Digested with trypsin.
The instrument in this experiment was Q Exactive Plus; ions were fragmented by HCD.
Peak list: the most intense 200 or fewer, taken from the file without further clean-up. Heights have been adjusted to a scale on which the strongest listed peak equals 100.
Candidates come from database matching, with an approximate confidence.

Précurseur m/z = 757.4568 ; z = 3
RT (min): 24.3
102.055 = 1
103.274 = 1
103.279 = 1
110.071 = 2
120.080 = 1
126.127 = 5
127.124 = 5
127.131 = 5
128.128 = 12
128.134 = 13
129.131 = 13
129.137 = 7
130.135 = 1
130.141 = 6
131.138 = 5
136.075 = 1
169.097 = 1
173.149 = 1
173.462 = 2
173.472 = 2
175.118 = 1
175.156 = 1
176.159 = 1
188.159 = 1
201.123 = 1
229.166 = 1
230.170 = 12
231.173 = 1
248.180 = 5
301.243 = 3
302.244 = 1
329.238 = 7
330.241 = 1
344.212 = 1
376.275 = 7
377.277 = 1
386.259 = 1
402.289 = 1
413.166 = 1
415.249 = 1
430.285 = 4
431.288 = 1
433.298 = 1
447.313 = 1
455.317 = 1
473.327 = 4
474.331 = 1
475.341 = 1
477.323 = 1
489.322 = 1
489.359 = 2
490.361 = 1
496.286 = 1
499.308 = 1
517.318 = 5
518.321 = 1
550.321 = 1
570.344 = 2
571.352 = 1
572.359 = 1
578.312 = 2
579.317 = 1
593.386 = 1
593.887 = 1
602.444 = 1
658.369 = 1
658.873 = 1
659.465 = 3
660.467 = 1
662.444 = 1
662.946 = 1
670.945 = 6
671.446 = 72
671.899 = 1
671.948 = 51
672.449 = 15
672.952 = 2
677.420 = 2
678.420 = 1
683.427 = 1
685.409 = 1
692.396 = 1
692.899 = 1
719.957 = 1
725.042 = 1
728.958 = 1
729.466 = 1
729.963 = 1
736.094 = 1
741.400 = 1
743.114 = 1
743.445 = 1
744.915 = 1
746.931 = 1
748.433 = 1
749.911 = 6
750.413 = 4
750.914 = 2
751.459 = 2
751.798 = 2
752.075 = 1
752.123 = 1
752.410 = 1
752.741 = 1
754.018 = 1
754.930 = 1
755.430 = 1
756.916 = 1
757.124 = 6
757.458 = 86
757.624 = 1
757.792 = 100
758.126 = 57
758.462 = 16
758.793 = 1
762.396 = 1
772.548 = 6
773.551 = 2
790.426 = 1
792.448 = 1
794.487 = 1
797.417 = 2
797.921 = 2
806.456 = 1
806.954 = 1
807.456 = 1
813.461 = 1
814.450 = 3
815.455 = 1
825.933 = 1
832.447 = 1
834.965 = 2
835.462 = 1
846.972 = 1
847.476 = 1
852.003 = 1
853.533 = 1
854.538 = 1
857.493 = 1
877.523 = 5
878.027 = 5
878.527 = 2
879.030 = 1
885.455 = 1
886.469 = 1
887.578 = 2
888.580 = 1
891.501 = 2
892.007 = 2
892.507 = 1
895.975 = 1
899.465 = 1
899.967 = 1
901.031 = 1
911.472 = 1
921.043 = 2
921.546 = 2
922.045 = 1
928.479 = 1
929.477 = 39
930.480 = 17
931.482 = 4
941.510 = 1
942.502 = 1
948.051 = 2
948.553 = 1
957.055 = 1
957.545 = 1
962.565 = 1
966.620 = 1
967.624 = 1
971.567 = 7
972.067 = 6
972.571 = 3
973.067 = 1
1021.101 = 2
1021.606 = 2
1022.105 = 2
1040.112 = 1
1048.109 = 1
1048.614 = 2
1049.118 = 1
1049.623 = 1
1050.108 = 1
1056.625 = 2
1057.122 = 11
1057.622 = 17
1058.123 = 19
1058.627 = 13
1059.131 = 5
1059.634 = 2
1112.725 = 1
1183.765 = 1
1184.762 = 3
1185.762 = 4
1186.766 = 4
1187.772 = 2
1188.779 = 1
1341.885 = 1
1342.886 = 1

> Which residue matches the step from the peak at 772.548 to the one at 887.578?
The step is 115.030; aspartate (D) has residue mass 115.027 and matches it.

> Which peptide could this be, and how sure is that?
(+229.16)-VTSPAEDPK(+229.16)DLGLLK(+229.16), firm

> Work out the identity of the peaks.
376.275 y(1), 489.359 y(2), 602.444 y(3), 659.465 y(4), 772.548 y(5), 887.578 y(6), 1341.885 y(8), 671.446 y(8) 2+, 728.958 y(9) 2+, 877.523 y(12) 2+, 921.043 y(13) 2+, 971.567 y(14) 2+, 329.238 b(1), 430.285 b(2), 517.318 b(3), 685.409 b(5), 814.450 b(6), 929.477 b(7), 692.396 b(9) 2+, 749.911 b(10) 2+, 806.456 b(11) 2+, 834.965 b(12) 2+, 891.501 b(13) 2+, 948.051 b(14) 2+, 662.444 y(8)-H2O 2+, 719.957 y(9)-H2O 2+, 962.565 y(14)-H2O 2+, 499.308 b(3)-H2O, 911.472 b(7)-H2O, 741.400 b(10)-NH3 2+, 301.243 a(1), 402.289 a(2), 489.322 a(3), 751.459 prec-H2O 3+, 757.458 prec 3+, 169.097 internal-PA, 413.166 internal-PAED, 455.317 internal-PK(+229.16), 570.344 internal-DPK(+229.16), 683.427 internal-PK(+229.16)DL, 853.533 internal-PK(+229.16)DLGL, 102.055 Imm-E, 230.170 intact tag, 126.127 reporter ion, 127.124 reporter ion, 127.131 reporter ion, 128.128 reporter ion, 128.134 reporter ion, 129.131 reporter ion, 129.137 reporter ion, 130.135 reporter ion, 130.141 reporter ion, 131.138 reporter ion, 231.173 intact tag isotope, 302.244 a(1) isotope, 330.241 b(1) isotope, 377.277 y(1) isotope, 431.288 b(2) isotope, 490.361 y(2) isotope, 518.321 b(3) isotope, 571.352 internal-DPK(+229.16) isotope, 572.359 internal-DPK(+229.16) 2nd isotope, 660.467 y(4) isotope, 662.946 y(8)-H2O 2+ isotope, 671.948 y(8) 2+ isotope, 672.449 y(8) 2+ 2nd isotope, 672.952 y(8) 2+ 3rd isotope, 692.899 b(9) 2+ isotope, 729.466 y(9) 2+ isotope, 729.963 y(9) 2+ 2nd isotope, 750.413 b(10) 2+ isotope, 750.914 b(10) 2+ 2nd isotope, 751.798 prec-H2O 3+ isotope, 757.792 prec 3+ isotope, 758.126 prec 3+ 2nd isotope, 758.462 prec 3+ 3rd isotope, 773.551 y(5) isotope, 806.954 b(11) 2+ isotope, 807.456 b(11) 2+ 2nd isotope, 815.455 b(6) isotope, 835.462 b(12) 2+ isotope, 854.538 internal-PK(+229.16)DLGL isotope, 878.027 y(12) 2+ isotope, 878.527 y(12) 2+ 2nd isotope, 879.030 y(12) 2+ 3rd isotope, 888.580 y(6) isotope, 892.007 b(13) 2+ isotope, 892.507 b(13) 2+ 2nd isotope, 921.546 y(13) 2+ isotope, 922.045 y(13) 2+ 2nd isotope, 930.480 b(7) isotope, 931.482 b(7) 2nd isotope, 948.553 b(14) 2+ isotope, 972.067 y(14) 2+ isotope, 972.571 y(14) 2+ 2nd isotope, 973.067 y(14) 2+ 3rd isotope, 1342.886 y(8) isotope